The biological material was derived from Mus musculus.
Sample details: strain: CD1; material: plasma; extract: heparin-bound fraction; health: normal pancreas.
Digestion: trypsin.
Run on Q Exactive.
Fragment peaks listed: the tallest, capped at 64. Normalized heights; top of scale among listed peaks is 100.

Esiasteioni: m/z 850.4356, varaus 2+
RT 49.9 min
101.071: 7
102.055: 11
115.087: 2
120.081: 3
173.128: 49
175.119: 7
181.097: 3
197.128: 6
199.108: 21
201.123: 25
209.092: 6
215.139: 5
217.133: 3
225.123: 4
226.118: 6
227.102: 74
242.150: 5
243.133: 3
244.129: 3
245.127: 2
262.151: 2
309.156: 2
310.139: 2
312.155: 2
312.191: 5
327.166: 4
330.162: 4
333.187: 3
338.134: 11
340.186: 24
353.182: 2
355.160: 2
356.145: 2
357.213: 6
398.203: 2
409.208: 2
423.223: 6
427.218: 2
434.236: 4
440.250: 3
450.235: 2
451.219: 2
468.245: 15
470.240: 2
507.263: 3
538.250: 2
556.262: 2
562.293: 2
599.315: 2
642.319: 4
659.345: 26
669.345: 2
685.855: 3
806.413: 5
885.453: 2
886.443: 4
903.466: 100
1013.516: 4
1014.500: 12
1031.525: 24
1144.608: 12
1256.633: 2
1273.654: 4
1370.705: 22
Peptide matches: {"SLQ[Deamidated]PEIQPFPQTASR": "secure, 99%"}
PTMs: deamidation on Q3
Elemental formula: C75H118N20O25
Calculated monoisotopic mass: 1698.8577 Da
Mass error: -0.6 ppm
Intensity explained: 90%
Stretches of unproven order: S1-L2
Marked peaks: 903.47 -> y8, 227.10 -> int Q[Deamidated]P, 173.13 -> a2, 659.35 -> y6, 201.12 -> b2, 1031.53 -> y9, 340.19 -> int LQ[Deamidated]P, 1370.71 -> y12, 199.11 -> int Q[Deamidated]P-CO, 468.25 -> int PEIQ, 1144.61 -> y10, 1014.50 -> y9-NH3, 102.06 -> imm. E, 338.13 -> int Q[Deamidated]PE-H2O, 101.07 -> imm. Q, 175.12 -> y1, 226.12 -> int QP, 806.41 -> y7, 215.14 -> int LQ[Deamidated]-CO, 242.15 -> int IQ, 330.16 -> b3, 642.32 -> y6-NH3, 1013.52 -> y9-H2O, 434.24 -> y4, 327.17 -> int PQT, 886.44 -> y8-NH3, 1273.65 -> y11, 507.26 -> y9-H2O²⁺, 685.86 -> y12²⁺, 243.13 -> int LQ[Deamidated], 333.19 -> y3, 120.08 -> imm. F, 262.15 -> y2, 245.13 -> y2-NH3, 556.26 -> b5, 312.16 -> b3-H2O, 409.21 -> b4-H2O, 669.35 -> b6, 538.25 -> b5-H2O, 309.16 -> int PQT-H2O, 562.29 -> y5, 356.15 -> int Q[Deamidated]PE, 885.45 -> y8-H2O, 427.22 -> b4, 1256.63 -> y11-NH3, 398.20 -> int PQTA, 470.24 -> int QPFP